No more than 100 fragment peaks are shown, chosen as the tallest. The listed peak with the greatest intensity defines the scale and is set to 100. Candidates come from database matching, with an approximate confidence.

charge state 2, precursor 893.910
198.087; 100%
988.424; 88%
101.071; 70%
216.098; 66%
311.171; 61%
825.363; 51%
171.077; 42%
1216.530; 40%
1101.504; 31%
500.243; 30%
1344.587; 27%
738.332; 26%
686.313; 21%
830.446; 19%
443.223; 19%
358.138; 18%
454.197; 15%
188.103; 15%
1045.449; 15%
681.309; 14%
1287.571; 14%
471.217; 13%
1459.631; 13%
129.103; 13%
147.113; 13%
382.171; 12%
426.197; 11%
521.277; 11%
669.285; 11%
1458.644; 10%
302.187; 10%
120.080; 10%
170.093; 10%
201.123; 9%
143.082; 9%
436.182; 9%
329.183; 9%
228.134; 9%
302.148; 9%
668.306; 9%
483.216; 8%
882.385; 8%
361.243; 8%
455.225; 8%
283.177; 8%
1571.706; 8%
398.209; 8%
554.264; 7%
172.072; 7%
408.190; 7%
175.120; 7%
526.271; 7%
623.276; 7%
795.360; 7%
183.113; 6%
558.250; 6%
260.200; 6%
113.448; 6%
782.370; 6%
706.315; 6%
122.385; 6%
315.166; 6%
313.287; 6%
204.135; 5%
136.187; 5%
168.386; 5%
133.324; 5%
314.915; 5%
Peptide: [Carbamidomethyl]-ASLNGADIYSGC[Carbamidomethyl]C[Carbamidomethyl]TLK - very low, 35%; alternatively none of these - medium, 65%
Observed mass: 1785.805 Da
Peaks accounted for:
ion	m/z
y1	147.113
y2	260.200
y3	361.243
y4	521.277
y5	681.309
y6	738.332
y7	825.363
y8	988.424
y9	1101.504
y10	1216.530
y11	1287.571
y12	1344.587
y13	1458.644
y14	1571.706
b2	216.098
b3	329.183
b4	443.223
b5	500.243
b7	686.313
y1-H2O	129.103
b2-H2O	198.087
b3-H2O	311.171
b4-NH3	426.197
b5-NH3	483.216
b6-NH3	554.264
b7-H2O	668.306
b7-NH3	669.285
b8-NH3	782.370
a1	101.071
a2	188.103
int. NG	172.072
int. SL-H2O	183.113
int. SL	201.123
int. LN	228.134
int. SLN	315.166
int. NGAD	358.138

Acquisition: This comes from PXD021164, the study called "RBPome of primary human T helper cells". The origin of the sample is Homo sapiens. Sample conditions: material: CD4+ T helper cells (TH0 culture); treatment: UV crosslinking; extract: oligo-dT RNA interactome capture eluate, RNase treated. Protease for the digest: trypsin. MS2 spectra: HCD, acquired on Q Exactive HF.